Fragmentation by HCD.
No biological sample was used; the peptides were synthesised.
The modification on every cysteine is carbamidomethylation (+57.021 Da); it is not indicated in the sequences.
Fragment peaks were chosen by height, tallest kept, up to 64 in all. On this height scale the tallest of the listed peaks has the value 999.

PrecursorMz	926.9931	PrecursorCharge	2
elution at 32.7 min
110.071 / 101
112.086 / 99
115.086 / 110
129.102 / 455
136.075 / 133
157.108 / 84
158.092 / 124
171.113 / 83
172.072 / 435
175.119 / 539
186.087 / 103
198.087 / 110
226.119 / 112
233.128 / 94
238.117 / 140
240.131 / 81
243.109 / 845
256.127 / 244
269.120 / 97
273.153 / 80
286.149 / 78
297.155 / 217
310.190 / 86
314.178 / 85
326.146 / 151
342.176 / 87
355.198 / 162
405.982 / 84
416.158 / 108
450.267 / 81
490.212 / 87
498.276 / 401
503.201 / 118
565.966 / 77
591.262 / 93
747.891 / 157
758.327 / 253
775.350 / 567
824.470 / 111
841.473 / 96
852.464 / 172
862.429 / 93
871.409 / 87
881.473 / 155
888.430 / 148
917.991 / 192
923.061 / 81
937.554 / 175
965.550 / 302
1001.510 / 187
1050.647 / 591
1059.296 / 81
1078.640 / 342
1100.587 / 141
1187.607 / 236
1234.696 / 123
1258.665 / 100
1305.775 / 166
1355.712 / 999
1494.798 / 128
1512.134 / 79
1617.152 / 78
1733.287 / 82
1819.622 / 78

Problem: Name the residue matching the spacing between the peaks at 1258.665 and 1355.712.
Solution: It works out to 97.047, which fits proline (P) (residue mass 97.053).

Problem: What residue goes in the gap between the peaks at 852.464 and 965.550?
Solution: The step is 113.086; leucine or isoleucine (L/I) has residue mass 113.084 and matches it.

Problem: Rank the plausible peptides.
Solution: GNAVRPASVLLPSACGQR
Probability: 99%

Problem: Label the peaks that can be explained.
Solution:
ion	m/z
y1	175.119
y5	591.262
y7	775.350
y8	888.430
y9	1001.510
y10	1100.587
y11	1187.607
y12	1258.665
y13	1355.712
y16^2	841.473
b2	172.072
b3	243.109
b4	342.176
b5	498.276
b9	852.464
b10	965.550
b11	1078.640
y1-H2O	157.108
y1-NH3	158.092
y2-NH3	286.149
y4-NH3	503.201
y7-NH3	758.327
y8-NH3	871.409
y14-NH3	1494.798
y14-NH3^2	747.891
a9	824.470
a10	937.554
precursor-H2O^2	917.991
int AV	171.113
int NA	186.087
int PAS-H2O	238.117
int PAS	256.127
int PASV	355.198
int PSAC	416.158
imm R-NH3	112.086